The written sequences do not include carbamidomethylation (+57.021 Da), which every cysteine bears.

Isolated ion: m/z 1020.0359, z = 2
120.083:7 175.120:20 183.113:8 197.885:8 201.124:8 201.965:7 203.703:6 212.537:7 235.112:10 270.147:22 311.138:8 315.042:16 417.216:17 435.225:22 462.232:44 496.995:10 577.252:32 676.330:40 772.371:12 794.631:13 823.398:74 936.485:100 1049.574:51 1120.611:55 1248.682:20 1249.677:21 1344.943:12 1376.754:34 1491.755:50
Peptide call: ISSFLDQQAILFVDTADR
How sure: 99%
Lower-ranked matches: none
Modifications: none
Calculated monoisotopic mass: 2038.0371 Da
Error: +9.9 ppm
Species: Homo sapiens
Measured neutral mass: 2038.057 Da
Fragment assignments: 936.485 [y8]; 823.398 [y7]; 1120.611 [y10]; 1049.574 [y9]; 1491.755 [y13]; 462.232 [y4]; 676.330 [y6]; 577.252 [y5]; 435.225 [b4]; 270.147 [b3-H2O]; 1249.677 [y11 13C]; 1248.682 [y11]; 175.120 [y1]; 417.216 [b4-H2O]; 201.124 [b2]; 183.113 [b2-H2O]; 120.083 [imm(F)]

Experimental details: The sample derives from Homo sapiens. Fragmentation used: HCD.